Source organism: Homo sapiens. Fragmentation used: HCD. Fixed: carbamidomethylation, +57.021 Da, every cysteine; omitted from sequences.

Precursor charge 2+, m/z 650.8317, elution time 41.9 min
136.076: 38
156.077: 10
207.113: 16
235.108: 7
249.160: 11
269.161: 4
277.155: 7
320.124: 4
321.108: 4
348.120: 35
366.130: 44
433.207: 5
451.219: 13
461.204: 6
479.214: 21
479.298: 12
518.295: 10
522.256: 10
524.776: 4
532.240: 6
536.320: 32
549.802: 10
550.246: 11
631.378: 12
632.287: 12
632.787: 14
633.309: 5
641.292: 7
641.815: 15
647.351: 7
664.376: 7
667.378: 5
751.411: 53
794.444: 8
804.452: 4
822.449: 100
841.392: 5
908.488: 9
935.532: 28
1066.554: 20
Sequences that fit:
  DSYIASQGPLLH - 0.99
Elemental formula: C58H89N15O19
Matched intensity: 74%
Bond coverage: 9 of 11
Residues the ladder does not order: D1-S2, P9-L10
Marked peaks: 136.08: immonium Y | 156.08: y1 | 249.16: int YI-28 | 269.16: y2 | 277.16: int YI | 348.12: b3-18 | 366.13: b3 | 451.22: a4 | 461.20: b4-18 | 479.21: b4 | 479.30: y4 | 522.26: a5 | 532.24: b5-18 | 536.32: y5 | 549.80: y10^2+ | 550.25: b5 | 647.35: y6-17 | 664.38: y6 | 751.41: y7 | 822.45: y8 | 935.53: y9